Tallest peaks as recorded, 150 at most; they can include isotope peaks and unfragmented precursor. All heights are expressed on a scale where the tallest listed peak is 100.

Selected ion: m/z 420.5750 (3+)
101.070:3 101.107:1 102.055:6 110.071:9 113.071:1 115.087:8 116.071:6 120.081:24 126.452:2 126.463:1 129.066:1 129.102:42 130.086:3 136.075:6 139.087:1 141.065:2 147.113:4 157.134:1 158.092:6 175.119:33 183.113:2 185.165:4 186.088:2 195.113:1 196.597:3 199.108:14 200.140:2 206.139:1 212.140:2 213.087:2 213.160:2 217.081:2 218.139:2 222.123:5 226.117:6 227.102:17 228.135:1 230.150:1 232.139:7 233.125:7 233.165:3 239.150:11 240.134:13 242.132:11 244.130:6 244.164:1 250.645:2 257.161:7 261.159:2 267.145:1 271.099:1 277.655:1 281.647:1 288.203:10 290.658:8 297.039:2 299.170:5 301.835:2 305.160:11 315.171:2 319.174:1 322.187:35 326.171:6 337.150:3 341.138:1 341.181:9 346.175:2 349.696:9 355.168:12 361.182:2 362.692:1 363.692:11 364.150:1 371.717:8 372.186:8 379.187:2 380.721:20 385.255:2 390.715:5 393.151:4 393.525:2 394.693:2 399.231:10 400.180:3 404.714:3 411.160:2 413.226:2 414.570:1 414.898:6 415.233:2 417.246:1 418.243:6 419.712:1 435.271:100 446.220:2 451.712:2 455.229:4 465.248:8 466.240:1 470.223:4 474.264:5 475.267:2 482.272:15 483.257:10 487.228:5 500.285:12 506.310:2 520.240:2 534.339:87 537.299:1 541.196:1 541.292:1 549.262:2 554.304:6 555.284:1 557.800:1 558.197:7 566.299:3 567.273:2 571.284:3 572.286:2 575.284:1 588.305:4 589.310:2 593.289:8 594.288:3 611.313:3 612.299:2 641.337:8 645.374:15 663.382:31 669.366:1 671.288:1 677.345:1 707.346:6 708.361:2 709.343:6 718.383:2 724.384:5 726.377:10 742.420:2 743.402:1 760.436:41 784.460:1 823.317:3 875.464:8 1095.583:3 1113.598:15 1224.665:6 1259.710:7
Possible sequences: {"KQKDPEVLFR": "99%"}
Modifications: none
Calculated monoisotopic mass: 1258.7034 Da
Error: -0.2 ppm
Explained intensity: 66%
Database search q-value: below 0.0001
Protein: Uncharacterized protein (SMACR_01567, A0A8S9A1I9)
Species: Sordaria macrospora
Observed mass: 1258.703 Da
What each peak is:
* 175.119 = y1
* 322.187 = y2
* 435.271 = y3
* 218.139 = y3^2+
* 534.339 = y4
* 663.382 = y5
* 760.436 = y6
* 380.721 = y6^2+
* 875.464 = y7
* 257.161 = b2
* 385.255 = b3
* 500.285 = b4
* 250.645 = b4^2+
* 299.170 = b5^2+
* 726.377 = b6
* 363.692 = b6^2+
* 413.226 = b7^2+
* 158.092 = y1-NH3
* 305.160 = y2-NH3
* 418.243 = y3-NH3
* 645.374 = y5-H2O
* 742.420 = y6-H2O
* 743.402 = y6-NH3
* 371.717 = y6-H2O^2+
* 1113.598 = y9-H2O
* 557.800 = y9-NH3^2+
* 239.150 = b2-H2O
* 240.134 = b2-NH3
* 120.081 = b2-H2O^2+
* 482.272 = b4-H2O
* 483.257 = b4-NH3
* 242.132 = b4-NH3^2+
* 290.658 = b5-NH3^2+
* 708.361 = b6-H2O
* 404.714 = b7-NH3^2+
* 101.107 = a1
* 414.570 = precursor-H2O^3+
* 414.898 = precursor-NH3^3+
* 1259.710 = precursor
* 185.165 = internal VL-CO
* 199.108 = internal PE-CO
* 213.087 = internal DP
* 213.160 = internal VL
* 227.102 = internal PE
* 233.165 = internal LF-CO
* 244.130 = internal KD
* 261.159 = internal LF
* 326.171 = internal PEV
* 341.181 = internal KDP
* 372.186 = internal QKD
* 470.223 = internal KDPE
* 101.070 = immonium Q
* 102.055 = immonium E
* 415.233 = precursor-NH3^3+ M+1
Probable second peptide in the scan: TKSEFLANM(+15.99)SHEIR, charge 4, m/z 420.46; its peaks: b2 230.150, y2 288.203, y3 417.246, y4 554.304, b5 593.289, y5 641.337

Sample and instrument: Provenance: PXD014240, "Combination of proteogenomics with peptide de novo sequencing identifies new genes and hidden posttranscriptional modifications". The sample under study is from Sordaria macrospora. Recorded for this sample: strain: R19027 (wild type); genotype: wild type; genome: PRJNA391581; material: mycelium; time: 7 days; medium: BMM liquid medium; method: trypsin digestion, pH 8. Proteins were digested with trypsin.